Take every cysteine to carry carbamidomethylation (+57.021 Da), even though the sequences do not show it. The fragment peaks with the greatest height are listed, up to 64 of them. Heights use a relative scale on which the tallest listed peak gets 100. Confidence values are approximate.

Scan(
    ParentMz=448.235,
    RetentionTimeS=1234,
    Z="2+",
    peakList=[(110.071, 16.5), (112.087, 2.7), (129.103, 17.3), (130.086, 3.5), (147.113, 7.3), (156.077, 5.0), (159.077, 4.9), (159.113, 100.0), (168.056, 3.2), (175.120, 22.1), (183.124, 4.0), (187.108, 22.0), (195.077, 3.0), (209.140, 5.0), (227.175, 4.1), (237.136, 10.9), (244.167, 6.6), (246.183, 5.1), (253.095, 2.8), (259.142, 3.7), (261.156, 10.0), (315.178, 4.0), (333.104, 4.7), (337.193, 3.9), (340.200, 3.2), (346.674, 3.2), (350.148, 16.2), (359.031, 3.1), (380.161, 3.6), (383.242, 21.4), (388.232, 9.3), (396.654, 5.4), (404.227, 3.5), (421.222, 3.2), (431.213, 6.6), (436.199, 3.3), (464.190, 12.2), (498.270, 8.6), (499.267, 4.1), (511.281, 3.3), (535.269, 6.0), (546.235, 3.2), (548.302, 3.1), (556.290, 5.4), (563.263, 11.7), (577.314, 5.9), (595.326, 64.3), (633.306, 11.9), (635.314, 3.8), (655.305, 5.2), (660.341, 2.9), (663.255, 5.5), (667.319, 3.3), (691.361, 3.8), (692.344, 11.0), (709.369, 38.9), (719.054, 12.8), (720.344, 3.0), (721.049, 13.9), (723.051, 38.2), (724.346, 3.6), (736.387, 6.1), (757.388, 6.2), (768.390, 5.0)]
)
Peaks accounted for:
147.113 y1 +K
246.183 y2 +V
383.242 y3 +H
498.270 y4 +D
595.326 y5 +P
709.369 y6 +N
187.108 b2 +SV
129.103 y1-H2O
130.086 y1-NH3
577.314 y5-H2O
691.361 y6-H2O
692.344 y6-NH3
346.674 y6-NH3^2
159.113 a2
209.140 internal-HV-CO
237.136 internal-HV
253.095 internal-DH
350.148 internal-PDH
464.190 internal-NPDH
110.071 imm H
Candidate sequences:
* SVNPDHVK | 99%
Mods: none
Explained intensity: 57%
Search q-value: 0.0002
Precursor neutral mass: 894.455 Da

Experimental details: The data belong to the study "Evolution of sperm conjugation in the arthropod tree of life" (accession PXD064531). Sample conditions: organism: Cuerna striata; material: spermatostyles (pooled from several males); extract: SDS-PAGE gel slice, in-gel tryptic digest; fraction: gel slice 2. The sample was digested using trypsin. The experiment used Orbitrap Fusion Lumos as its mass spectrometer.